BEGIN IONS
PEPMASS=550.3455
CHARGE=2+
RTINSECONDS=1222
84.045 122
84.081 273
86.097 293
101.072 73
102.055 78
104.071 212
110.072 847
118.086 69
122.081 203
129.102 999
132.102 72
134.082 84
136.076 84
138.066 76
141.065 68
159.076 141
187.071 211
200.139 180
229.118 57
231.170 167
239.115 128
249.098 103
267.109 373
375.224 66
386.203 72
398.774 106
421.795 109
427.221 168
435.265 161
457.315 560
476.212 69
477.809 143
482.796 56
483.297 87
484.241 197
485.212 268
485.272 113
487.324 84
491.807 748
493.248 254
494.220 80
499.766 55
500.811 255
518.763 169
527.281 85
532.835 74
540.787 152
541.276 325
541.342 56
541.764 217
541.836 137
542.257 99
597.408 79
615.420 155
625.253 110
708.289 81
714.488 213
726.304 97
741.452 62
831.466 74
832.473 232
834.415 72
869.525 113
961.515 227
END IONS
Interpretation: GEAKVKKQLV (prob. 0.99)
Error: +0.3 ppm | Matched intensity: 36% | Bonds covered: 7 of 9 | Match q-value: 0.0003 | Protein: Ribosome-binding protein 1 (RRBP1, Q9P2E9) | Position in protein: 740-749 | Organism: Homo sapiens | Residues whose order the peaks leave open: G1-E2, K7-Q8
Identified fragments: 84.05 [immonium E-H2O], 84.08 [immonium K-NH3], 86.10 [immonium L/I], 101.07 [immonium Q], 102.06 [immonium E], 118.09 [y1], 159.08 [a2], 187.07 [b2], 231.17 [y2], 386.20 [b4], 421.80 [y7++], 435.27 [b8++], 457.32 [y8++], 482.80 [b9-H2O++], 483.30 [b9-NH3++], 485.27 [b5], 487.32 [y4], 491.81 [b9++], 541.34 [precursor-H2O++], 541.84 [precursor-NH3++], 615.42 [y5], 714.49 [y6], 869.53 [b8]
Likely interfering peptide: HETQETKDL [z=2] - 132.10 [y1], 267.11 [b2], 375.22 [y3], 625.25 [b5], 726.30 [b6], 834.42 [y7]

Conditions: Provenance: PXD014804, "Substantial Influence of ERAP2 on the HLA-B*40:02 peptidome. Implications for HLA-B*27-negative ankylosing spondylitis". Sample origin: Homo sapiens. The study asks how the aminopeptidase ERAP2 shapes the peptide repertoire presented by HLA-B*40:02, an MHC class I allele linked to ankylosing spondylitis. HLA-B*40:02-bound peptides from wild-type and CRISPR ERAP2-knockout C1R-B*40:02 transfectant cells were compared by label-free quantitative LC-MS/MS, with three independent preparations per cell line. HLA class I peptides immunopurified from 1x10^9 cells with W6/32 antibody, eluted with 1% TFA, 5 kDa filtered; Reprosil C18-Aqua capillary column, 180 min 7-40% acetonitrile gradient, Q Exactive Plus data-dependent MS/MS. A protease was not used on the sample before the peptides were measured. Frag. method: HCD.